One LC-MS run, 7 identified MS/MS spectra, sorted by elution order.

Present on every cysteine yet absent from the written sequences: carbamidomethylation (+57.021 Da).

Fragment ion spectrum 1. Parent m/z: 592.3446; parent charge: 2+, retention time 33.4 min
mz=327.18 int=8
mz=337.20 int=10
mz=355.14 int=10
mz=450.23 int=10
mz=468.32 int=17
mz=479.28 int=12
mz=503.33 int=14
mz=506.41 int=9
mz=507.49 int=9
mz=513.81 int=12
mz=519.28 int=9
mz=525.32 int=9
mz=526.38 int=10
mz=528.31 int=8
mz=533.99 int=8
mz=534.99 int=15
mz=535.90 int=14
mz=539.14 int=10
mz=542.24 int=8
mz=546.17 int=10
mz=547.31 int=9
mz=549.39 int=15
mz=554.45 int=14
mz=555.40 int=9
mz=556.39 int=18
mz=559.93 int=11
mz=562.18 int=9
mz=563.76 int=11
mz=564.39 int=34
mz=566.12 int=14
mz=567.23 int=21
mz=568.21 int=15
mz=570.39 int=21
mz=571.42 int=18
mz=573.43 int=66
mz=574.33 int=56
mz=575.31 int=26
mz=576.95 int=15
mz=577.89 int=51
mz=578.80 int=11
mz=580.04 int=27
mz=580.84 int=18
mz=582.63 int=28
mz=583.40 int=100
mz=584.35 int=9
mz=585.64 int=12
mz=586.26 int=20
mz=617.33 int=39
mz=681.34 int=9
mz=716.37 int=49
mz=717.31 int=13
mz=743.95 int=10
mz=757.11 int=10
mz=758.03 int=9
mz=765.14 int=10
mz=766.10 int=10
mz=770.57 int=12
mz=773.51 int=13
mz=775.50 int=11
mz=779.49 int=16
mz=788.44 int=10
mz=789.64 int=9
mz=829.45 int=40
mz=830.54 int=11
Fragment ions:
ion	m/z
y4	503.33
y5	617.33
y6	716.37
y7	829.45
b4	355.14
b5	468.32
b6	567.23
b7	681.34
b4-H2O	337.20
b5-H2O	450.23
a4	327.18
prec-H2O^2+	583.40
y6 isotope	717.31
y7 isotope	830.54
Peptide: PGSILVNTNLR (strong)

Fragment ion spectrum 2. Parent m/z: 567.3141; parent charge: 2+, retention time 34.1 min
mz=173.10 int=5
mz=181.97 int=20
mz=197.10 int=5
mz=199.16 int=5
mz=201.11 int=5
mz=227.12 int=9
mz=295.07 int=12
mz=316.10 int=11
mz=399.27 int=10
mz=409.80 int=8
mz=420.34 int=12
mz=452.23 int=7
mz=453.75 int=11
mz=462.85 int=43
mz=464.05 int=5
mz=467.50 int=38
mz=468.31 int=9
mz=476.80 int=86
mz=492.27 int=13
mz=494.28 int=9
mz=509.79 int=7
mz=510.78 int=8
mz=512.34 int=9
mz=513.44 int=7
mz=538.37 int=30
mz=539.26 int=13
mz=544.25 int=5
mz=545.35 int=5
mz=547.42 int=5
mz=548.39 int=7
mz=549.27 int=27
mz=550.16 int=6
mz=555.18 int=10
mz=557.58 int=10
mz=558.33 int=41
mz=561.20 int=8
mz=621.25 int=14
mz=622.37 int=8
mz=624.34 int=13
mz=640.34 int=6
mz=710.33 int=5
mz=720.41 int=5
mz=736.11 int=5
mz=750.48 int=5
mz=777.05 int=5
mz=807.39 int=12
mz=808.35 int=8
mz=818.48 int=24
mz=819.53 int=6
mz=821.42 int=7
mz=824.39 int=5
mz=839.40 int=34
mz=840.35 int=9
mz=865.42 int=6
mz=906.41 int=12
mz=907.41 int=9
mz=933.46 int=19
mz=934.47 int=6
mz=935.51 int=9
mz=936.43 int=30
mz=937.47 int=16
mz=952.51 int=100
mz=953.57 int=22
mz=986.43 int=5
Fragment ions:
ion	m/z
y1	181.97
y2	295.07
y4	494.28
y7	818.48
y7^2+	409.80
y8	933.46
y8^2+	467.50
b2	201.11
b3	316.10
b5	512.34
b6	640.34
b8	839.40
b8^2+	420.34
b9	952.51
b9^2+	476.80
b7-H2O	750.48
b8-H2O	821.42
b9-NH3	935.51
a2	173.10
prec-H2O^2+	558.33
y7 isotope	819.53
b8 isotope	840.35
b9 isotope	953.57
Peptide: SLDPVQKALY (very strong)

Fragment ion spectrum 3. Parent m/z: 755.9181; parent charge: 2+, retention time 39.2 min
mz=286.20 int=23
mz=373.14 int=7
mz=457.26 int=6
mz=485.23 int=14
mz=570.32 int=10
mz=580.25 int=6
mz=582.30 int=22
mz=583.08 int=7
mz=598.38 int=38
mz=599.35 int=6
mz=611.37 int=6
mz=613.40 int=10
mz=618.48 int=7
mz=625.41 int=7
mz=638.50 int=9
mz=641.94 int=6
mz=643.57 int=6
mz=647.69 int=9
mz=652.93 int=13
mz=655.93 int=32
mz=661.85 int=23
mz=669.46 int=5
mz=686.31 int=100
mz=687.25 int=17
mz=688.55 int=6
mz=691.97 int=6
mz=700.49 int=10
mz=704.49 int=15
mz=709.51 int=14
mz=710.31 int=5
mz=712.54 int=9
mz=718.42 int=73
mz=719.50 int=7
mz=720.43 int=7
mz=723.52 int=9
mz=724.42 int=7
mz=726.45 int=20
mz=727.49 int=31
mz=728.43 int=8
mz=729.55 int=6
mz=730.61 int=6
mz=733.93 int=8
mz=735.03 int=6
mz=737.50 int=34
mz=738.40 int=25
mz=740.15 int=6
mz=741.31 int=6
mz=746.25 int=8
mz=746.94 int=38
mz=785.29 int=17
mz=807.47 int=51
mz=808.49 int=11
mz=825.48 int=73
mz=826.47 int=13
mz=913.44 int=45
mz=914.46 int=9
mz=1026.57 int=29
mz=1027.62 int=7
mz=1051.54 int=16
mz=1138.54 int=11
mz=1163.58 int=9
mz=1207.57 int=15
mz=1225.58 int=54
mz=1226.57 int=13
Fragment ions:
ion	m/z
y3	286.20
y4	373.14
y7	686.31
y8	785.29
y9	913.44
y10	1026.57
y11	1163.58
y11^2+	582.30
y12^2+	655.93
y13^2+	712.54
b4	485.23
b5	598.38
b6	726.45
b7	825.48
b9	1051.54
b10	1138.54
b11	1225.58
b11^2+	613.40
b12^2+	661.85
b13^2+	718.42
b5-H2O	580.25
b7-H2O	807.47
b11-H2O	1207.57
a5	570.32
b6-NH3 or b13-H2O^2+	709.51
prec-H2O^2+	746.94
b5 isotope	599.35
y7 isotope	687.25
b7 isotope	826.47
y9 isotope	914.46
y10 isotope	1027.62
b11 isotope	1226.57
Peptide: SIFHLKVPESSPIG (very strong)

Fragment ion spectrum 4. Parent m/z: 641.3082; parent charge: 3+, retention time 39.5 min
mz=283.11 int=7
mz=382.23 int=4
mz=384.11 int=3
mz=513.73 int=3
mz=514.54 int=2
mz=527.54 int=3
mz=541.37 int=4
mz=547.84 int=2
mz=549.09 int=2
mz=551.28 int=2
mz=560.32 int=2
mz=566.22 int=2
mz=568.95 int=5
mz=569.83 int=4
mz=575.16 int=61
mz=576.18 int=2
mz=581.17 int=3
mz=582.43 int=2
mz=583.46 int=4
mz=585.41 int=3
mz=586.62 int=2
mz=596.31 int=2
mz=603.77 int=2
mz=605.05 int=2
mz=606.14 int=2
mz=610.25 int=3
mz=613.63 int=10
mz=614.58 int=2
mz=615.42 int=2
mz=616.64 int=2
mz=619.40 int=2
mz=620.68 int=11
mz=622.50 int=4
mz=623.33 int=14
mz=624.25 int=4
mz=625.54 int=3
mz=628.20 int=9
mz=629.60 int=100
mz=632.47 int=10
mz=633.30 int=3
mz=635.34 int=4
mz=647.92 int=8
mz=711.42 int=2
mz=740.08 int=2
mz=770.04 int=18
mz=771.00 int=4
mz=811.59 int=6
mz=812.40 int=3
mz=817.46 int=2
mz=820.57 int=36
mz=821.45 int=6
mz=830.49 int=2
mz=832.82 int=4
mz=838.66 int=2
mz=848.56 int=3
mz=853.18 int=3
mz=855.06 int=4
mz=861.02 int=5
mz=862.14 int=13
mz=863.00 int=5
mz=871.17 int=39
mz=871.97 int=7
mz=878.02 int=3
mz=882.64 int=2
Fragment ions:
ion	m/z
y2	283.11
y3	384.11
y5	628.20
b14^2+	770.04
b15^2+	820.57
b16^2+	871.17
y5-H2O	610.25
b16-H2O^2+	862.14
Peptide: GTSHQAHLYGLEPFTTY (very strong)

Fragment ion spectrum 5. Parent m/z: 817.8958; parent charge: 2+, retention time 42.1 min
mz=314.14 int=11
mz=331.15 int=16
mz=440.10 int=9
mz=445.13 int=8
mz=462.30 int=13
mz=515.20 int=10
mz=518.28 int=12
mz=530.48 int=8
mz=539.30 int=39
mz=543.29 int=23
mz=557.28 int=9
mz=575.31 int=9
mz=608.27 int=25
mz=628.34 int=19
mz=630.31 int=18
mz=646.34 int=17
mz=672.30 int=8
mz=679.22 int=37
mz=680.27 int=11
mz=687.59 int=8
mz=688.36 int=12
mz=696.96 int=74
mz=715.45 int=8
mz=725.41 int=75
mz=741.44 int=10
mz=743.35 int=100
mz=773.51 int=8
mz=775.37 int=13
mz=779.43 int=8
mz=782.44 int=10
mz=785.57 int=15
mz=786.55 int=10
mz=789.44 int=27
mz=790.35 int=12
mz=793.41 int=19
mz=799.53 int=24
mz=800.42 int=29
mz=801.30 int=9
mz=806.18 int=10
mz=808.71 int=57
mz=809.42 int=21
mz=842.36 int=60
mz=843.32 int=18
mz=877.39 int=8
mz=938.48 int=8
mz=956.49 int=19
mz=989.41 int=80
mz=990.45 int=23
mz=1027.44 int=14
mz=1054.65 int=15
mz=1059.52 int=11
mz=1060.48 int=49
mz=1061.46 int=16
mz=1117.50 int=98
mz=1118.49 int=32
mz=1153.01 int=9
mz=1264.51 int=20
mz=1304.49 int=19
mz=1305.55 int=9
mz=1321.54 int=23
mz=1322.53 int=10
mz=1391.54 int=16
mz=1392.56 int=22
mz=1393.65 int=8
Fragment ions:
ion	m/z
y3	331.15
y5	608.27
y6	679.22
y7	842.36
y8	989.41
y9	1060.48
y9^2+	530.48
y10	1117.50
y11	1264.51
y12	1321.54
y13	1392.56
y13^2+	696.96
b3	314.14
b5	518.28
b6	575.31
b7	646.34
b8	793.41
b9	956.49
b10	1027.44
b12	1304.49
b13	1391.54
b6-H2O	557.28
b7-H2O	628.34
b8-H2O	775.37
b9-H2O	938.48
prec-H2O^2+	808.71
y6 isotope	680.27
y7 isotope	843.32
y8 isotope	990.45
y9 isotope	1061.46
y10 isotope	1118.49
b12 isotope	1305.55
y12 isotope	1322.53
y13 isotope	1393.65
Peptide: LEAGFGAFYANYSPK (very strong)

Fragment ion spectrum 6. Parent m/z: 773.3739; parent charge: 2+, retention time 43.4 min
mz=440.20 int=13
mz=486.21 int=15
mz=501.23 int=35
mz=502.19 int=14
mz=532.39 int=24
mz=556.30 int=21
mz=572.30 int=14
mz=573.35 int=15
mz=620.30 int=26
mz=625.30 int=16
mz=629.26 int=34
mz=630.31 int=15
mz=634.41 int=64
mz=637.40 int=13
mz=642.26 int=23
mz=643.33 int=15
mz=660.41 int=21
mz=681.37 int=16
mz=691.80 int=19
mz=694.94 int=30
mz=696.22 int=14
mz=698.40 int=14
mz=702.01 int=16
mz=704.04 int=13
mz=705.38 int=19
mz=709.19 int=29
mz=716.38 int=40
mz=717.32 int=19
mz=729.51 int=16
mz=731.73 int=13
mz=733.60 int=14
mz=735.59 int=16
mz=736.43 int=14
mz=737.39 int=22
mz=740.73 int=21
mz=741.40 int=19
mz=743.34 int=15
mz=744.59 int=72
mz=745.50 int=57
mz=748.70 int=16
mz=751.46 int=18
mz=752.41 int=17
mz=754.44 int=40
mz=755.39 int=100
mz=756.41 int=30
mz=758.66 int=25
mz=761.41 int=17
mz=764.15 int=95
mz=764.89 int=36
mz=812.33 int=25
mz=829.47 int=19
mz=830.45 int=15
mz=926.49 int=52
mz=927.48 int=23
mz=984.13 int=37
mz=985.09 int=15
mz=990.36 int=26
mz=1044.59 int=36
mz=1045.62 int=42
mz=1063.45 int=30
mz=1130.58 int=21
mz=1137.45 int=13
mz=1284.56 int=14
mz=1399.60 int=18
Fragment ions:
ion	m/z
y4	556.30
y8	926.49
y9	1063.45
y9^2+	532.39
y11^2+	634.41
y12^2+	691.80
b5	620.30
b9	990.36
b10	1137.45
b11	1284.56
b12	1399.60
y8 isotope	927.48
Peptide: YDGFHGSIIFFDK (very strong)

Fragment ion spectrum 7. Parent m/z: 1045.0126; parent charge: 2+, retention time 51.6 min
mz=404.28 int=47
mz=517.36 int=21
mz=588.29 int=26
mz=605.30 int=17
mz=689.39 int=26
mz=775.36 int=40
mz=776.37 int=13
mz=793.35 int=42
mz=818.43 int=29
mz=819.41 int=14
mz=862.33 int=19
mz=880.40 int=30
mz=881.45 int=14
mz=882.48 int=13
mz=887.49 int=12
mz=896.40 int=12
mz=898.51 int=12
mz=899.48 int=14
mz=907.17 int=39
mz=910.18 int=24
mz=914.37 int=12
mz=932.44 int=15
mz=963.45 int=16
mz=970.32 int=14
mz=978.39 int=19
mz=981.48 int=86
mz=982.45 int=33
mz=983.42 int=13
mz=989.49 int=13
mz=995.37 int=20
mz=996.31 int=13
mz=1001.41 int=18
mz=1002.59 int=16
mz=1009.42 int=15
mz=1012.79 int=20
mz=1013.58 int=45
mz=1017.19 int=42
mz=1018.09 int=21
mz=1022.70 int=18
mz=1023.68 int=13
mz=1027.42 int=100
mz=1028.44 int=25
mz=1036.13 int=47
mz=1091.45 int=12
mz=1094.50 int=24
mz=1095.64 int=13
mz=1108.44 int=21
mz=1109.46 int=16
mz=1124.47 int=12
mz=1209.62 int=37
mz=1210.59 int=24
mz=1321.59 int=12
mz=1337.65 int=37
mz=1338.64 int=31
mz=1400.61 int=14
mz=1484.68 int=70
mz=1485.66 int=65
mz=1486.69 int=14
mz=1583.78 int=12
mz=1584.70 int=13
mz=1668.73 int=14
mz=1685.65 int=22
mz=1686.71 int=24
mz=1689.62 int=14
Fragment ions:
ion	m/z
y4	404.28
y5	517.36
y6	588.29
y7	689.39
y8	818.43
y9	981.48
y10	1094.50
y11	1209.62
y12	1337.65
y13	1484.68
y14	1583.78
y16^2+	907.17
b5	605.30
b7	880.40
b8	995.37
b9	1108.44
b11	1400.61
b14	1685.65
y9-H2O	963.45
b7-H2O	862.33
b8-NH3	978.39
b9-NH3	1091.45
b14-NH3	1668.73
prec-H2O^2+	1036.13
y8 isotope	819.41
b7 isotope	881.45
y9 isotope	982.45
b8 isotope	996.31
y10 isotope	1095.64
b9 isotope	1109.46
y11 isotope	1210.59
y12 isotope	1338.64
y13 isotope	1485.66
y14 isotope	1584.70
b14 isotope	1686.71
Peptide: LYNDVM[Oxidation]QDIYETAISLGK (very strong)

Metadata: The peptide ions were fragmented by CID; the mass spectrometer was Orbitrap Fusion ETD. Low-resolution MS/MS; allow 0.5 m/z on fragment masses. Sample: chemically synthesised peptides.